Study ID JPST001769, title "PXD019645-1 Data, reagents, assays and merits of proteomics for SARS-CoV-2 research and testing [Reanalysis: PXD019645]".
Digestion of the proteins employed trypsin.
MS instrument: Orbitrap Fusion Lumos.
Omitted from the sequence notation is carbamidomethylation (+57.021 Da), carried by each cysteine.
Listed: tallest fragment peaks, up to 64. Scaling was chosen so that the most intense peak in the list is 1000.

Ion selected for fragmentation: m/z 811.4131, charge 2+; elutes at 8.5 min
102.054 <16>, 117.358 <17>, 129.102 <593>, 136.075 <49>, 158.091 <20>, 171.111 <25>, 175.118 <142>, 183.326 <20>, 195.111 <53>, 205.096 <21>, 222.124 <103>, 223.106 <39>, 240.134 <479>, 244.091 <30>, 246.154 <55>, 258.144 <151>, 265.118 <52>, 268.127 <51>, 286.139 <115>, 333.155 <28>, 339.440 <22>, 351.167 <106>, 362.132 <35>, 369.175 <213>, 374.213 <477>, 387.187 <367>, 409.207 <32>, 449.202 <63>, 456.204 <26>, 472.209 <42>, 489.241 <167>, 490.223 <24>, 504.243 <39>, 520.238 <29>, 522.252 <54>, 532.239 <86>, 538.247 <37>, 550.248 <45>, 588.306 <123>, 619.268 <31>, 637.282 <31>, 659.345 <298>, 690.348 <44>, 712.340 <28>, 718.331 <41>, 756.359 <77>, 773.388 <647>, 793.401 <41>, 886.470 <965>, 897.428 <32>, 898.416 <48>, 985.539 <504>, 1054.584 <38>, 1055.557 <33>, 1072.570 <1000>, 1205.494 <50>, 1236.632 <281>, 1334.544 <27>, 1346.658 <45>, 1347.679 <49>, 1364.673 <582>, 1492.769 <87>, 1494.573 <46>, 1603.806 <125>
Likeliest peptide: EKEYSVLNAVDQAR (prob. 0.99)
PTMs: none
Formula: C69H112N20O25
Mass error: +0.6 ppm
Share of listed intensity explained: 76%
Bonds covered: 13 of 13
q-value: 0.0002
Order not fixed by the main ion series: none
Peak assignments: {"a1": 102.054, "Imm-Y": 136.075, "y1-NH3": 158.091, "AV internal": 171.111, "y1": 175.118, "b2-H2O": 240.134, "DQ internal": 244.091, "y2": 246.154, "b2": 258.144, "AVD internal": 286.139, "b3-H2O": 369.175, "y3": 374.213, "b3": 387.187, "y4-NH3": 472.209, "y4": 489.241, "a4": 522.252, "b4-H2O": 532.239, "b4": 550.248, "y5": 588.306, "b5-H2O": 619.268, "b5": 637.282, "y6": 659.345, "b6-H2O": 718.331, "y7-NH3": 756.359, "y7": 773.388, "y8": 886.470, "y9": 985.539, "y10": 1072.570, "y12-H2O": 1346.658, "y12": 1364.673, "y13": 1492.769}